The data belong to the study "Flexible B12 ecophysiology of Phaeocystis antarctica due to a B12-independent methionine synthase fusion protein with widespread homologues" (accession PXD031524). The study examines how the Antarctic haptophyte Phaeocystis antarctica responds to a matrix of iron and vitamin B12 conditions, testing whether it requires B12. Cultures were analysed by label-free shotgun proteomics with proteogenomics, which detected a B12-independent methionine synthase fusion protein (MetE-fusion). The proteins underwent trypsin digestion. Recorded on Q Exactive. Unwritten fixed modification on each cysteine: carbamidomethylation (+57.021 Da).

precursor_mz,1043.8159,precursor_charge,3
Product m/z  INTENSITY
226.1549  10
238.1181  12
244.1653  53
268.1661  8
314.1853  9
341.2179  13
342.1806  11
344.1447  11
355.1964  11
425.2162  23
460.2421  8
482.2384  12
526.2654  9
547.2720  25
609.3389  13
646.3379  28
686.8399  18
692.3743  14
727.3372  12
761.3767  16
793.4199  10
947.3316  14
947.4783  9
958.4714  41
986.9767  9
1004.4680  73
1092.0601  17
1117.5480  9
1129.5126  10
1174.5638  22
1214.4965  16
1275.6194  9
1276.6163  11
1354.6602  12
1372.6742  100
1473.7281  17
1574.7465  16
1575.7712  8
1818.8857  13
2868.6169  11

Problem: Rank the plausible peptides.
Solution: LDDEEGGCAPLGPPFTTPTGIGWDVSSEPK
Confidence in the match: very high, 99%

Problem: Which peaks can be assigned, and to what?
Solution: 226.1549 is y2-H2O | 244.1653 is y2 | 268.1661 is int PLG | 342.1806 is int PPF | 344.1447 is b3 | 355.1964 is y3-H2O | 460.2421 is y4 | 547.2720 is y5 | 609.3389 is int PLGPPF | 646.3379 is y6 | 686.8399 is y13++ | 761.3767 is y7 | 947.3316 is b9 | 958.4714 is y18++ | 986.9767 is y19++ | 1004.4680 is y9 | 1092.0601 is y21++ | 1117.5480 is y10 | 1174.5638 is y11 | 1214.4965 is b12 | 1275.6194 is y12 | 1276.6163 is y12 M+1 | 1354.6602 is y13-H2O | 1372.6742 is y13 | 1473.7281 is y14 | 1574.7465 is y15 | 1818.8857 is y17

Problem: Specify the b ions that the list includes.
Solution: b3, b9 and b12.

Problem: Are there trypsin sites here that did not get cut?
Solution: It has none.

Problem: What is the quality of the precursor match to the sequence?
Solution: That is an error of -0.8 ppm, since the calculated m/z is 1043.8168.

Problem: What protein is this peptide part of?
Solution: Uncharacterized protein (PANT1444_LOCUS19374, A0A7S0NE89), residues 90 to 119.